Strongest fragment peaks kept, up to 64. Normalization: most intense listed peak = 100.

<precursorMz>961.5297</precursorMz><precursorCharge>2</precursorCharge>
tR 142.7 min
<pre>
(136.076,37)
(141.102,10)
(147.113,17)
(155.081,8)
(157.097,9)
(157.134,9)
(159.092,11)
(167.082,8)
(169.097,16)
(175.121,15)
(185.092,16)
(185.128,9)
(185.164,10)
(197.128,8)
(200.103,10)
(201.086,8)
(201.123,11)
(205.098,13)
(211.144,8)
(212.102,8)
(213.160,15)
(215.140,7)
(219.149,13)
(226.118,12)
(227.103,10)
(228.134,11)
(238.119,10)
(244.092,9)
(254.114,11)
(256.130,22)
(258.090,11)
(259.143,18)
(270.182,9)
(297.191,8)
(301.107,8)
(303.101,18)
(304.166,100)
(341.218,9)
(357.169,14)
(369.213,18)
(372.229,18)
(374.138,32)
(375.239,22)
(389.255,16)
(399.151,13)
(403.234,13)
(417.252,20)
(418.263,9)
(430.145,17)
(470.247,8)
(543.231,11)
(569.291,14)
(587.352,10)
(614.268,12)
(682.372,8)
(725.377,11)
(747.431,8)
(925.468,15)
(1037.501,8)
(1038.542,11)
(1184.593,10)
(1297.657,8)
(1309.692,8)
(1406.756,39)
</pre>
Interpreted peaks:
147.11: y1
157.10: b2
238.12: int(PSA-H2O)
256.13: int(PSA)
304.17: b3
341.22: int(IIN)
369.21: int(LPSA)
375.24: a4
403.23: b4
417.25: int(GFVL)
569.29: y5
682.37: y6
925.47: y8
1038.54: y9
1309.69: y12
1406.76: y13
Interpretation: VGFVLPSAIINEISFSTK
Confidence in the match: firm, 99%
Chemical formula: C90H144N20O26; Precursor error: -5.8 ppm; Source protein: IF rod domain-containing protein (KRT222, A0ABI8A820); Position in protein: 168-185; Residues the ladder does not order: V1-G2, S7-I9, N11-E12, S14-T17

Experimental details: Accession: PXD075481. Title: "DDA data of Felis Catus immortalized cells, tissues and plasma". Source organism: Felis catus. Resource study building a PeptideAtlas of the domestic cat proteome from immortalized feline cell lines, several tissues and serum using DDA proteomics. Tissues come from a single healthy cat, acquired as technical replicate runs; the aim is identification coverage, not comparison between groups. Sample details: material: brain tissue; health: healthy. Peptides were generated by digestion with trypsin. Setup: Q Exactive HF, HCD.